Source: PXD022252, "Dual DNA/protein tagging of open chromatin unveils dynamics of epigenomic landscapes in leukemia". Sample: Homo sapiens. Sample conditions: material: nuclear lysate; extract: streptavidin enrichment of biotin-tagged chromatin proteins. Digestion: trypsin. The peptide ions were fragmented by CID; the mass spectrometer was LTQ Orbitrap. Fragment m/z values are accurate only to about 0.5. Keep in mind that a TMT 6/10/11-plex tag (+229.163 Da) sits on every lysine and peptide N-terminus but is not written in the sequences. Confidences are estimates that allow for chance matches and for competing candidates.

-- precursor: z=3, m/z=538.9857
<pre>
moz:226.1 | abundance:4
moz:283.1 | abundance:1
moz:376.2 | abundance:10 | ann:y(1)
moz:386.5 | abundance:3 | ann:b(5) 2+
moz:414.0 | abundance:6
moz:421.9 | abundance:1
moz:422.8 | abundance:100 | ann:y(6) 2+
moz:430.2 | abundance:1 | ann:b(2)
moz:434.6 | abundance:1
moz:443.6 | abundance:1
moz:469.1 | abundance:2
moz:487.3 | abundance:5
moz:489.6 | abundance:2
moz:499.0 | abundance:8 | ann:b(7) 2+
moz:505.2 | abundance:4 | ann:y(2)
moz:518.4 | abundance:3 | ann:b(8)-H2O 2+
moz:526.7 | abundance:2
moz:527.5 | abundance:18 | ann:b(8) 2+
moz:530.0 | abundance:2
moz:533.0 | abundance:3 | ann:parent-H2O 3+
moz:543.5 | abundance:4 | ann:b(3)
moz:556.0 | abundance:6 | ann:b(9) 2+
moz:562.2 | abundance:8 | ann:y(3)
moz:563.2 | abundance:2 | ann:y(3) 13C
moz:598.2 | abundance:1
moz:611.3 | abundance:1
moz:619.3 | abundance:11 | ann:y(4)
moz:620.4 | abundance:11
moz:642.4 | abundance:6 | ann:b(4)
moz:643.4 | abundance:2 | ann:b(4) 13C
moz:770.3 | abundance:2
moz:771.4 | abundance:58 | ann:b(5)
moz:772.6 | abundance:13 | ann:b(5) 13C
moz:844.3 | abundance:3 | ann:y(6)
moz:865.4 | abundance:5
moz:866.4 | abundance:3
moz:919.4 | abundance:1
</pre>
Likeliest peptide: TVIVEPQGGEK (confidence 0.99)
PTMs: only the fixed ones; Formula: C66[13C]8H125N15[15N]2O22; Theoretical neutral mass: 1613.9394 Da; Precursor error: -2.6 ppm; Intensity explained: 84%; Cleavages seen: 8 of 10; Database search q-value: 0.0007; Protein: Fanconi anemia group J protein (BRIP1, Q9BX63); Protein positions: 722-732; Protein's organism: Homo sapiens; Precursor neutral mass: 1613.935 Da; Residues the ladder does not order: T1-V2, P6-Q7